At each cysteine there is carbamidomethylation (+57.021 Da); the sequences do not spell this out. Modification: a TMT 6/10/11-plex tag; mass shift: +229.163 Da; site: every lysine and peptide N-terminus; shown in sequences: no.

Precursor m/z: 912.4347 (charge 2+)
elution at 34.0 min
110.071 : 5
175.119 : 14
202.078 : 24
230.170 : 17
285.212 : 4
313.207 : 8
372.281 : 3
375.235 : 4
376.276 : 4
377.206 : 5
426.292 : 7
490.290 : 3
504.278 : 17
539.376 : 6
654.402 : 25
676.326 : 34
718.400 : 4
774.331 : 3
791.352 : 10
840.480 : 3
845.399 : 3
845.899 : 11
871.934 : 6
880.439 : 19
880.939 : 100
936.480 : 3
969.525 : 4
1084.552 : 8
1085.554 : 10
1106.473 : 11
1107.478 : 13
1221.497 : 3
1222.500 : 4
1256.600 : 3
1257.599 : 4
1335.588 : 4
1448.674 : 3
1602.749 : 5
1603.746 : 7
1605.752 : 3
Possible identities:
  M(+15.99)LLDWEN(+0.98)GDETVR (confidence 99%)
Calculated mass: 1822.8610 Da
Mass error: -3.4 ppm
Backbone bonds with an ion: 9 of 12
Protein: Arginine--tRNA ligase (argS, A0A411DKF6)
Fragment assignments: 175.119 -> y_1, 375.235 -> y_3, 504.278 -> y_4, 676.326 -> y_6, 791.352 -> y_7, 1106.473 -> y_9, 1221.497 -> y_10, 377.206 -> b_1, 490.290 -> b_2, 718.400 -> b_4, 774.331 -> y_7-NH3, 426.292 -> b_2-CH4SO, 539.376 -> b_3-CH4SO, 654.402 -> b_4-CH4SO, 840.480 -> b_5-CH4SO, 969.525 -> b_6-CH4SO, 1084.552 -> b_7-CH4SO, 1256.600 -> b_9-CH4SO, 880.439 -> precursor-CH4SO 2+, 230.170 -> whole tag, 1085.554 -> b_7-CH4SO 13C, 1107.478 -> y_9 13C, 1222.500 -> y_10 13C, 1257.599 -> b_9-CH4SO 13C

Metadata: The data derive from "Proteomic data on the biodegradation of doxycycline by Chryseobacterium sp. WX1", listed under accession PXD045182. The analysed material came from Chryseobacterium sp. P567. Enzyme: trypsin. Measured on Orbitrap Exploris 480 (HCD).